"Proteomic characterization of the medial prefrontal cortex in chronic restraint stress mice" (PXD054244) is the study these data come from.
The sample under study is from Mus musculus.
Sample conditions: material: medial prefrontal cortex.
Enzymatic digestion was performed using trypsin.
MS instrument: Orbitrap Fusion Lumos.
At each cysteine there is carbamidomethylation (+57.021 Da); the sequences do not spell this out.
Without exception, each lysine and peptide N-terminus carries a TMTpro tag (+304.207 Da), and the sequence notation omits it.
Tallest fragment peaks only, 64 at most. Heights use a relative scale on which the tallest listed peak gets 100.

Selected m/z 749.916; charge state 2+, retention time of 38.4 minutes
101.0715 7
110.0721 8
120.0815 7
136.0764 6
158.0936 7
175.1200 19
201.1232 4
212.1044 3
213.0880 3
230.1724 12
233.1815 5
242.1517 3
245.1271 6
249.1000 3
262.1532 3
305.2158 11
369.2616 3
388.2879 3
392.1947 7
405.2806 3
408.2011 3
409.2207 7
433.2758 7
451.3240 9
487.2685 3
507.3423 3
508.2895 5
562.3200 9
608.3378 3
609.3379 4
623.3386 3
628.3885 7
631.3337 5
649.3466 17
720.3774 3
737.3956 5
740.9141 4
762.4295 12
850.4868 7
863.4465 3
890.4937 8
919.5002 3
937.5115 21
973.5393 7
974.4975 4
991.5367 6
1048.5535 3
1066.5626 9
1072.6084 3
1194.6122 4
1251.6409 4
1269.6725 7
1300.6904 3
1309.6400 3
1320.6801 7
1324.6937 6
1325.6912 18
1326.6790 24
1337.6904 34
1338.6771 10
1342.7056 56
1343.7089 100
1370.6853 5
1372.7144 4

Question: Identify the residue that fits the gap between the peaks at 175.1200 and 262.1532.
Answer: The match is serine (S): gap 87.0332, residue mass 87.0320.

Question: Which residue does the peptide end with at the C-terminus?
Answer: It is arginine (R).

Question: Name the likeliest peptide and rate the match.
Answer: QESLQTVFSR
Est. probability: 99%

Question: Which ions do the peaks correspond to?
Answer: 175.1200 is y1; 262.1532 is y2; 409.2207 is y3; 508.2895 is y4; 609.3379 is y5; 737.3956 is y6; 850.4868 is y7; 937.5115 is y8; 1066.5626 is y9; 433.2758 is b1; 562.3200 is b2; 649.3466 is b3; 762.4295 is b4; 890.4937 is b5; 991.5367 is b6; 1324.6937 is b9; 158.0936 is y1-NH3; 245.1271 is y2-NH3; 392.1947 is y3-NH3; 720.3774 is y6-NH3; 919.5002 is y8-H2O; 1048.5535 is y9-H2O; 631.3337 is b3-H2O; 973.5393 is b6-H2O; 974.4975 is b6-NH3; 1072.6084 is b7-H2O; 405.2806 is a1; 740.9141 is prec-H2O 2+; 101.0715 is imm(Q); 120.0815 is imm(F); 305.2158 is cleaved tag

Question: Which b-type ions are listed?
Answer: b1, b2, b3, b4, b5, b6 and b9.

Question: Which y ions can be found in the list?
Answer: y1, y2, y3, y4, y5, y6, y7, y8 and y9.